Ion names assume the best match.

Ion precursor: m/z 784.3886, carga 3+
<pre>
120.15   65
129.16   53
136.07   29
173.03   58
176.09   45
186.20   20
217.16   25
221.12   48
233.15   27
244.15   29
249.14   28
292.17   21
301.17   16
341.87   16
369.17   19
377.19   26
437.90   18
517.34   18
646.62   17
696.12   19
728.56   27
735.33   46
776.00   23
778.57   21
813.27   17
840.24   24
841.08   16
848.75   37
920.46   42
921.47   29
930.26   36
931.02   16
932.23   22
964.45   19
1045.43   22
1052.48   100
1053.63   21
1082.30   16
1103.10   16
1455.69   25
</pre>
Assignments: imm(F) 120.15, imm(Y) 136.07, a2+ 221.12, b2+ 249.14, y10++ 517.34, y12++ 646.62, y7+ 735.33, precursor-H2O+++ 778.57, y15++ 848.75, y9+ 920.46, y9+ isotope 921.47, y16++ 930.26, y18++ 1052.48
Hits:
- FTDEYQLYEELGKGAFSVVR (prob. 65%)
- FTDEYQLYEEIGKGAFSVVR (prob. 25%)
The sequence fits with Ile and with Leu.
Neutral mass: 2350.144 Da

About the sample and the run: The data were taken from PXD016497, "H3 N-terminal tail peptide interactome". Sampled organism(s): Xenopus laevis. Sample details: material: egg extract; extract: biotinylated H3.3 N-terminal tail peptide pull-down, streptavidin beads. The enzyme used for digestion was trypsin. Acquisition: HCD on Orbitrap Fusion. Fragment masses are of low resolution, good to about 0.5 m/z.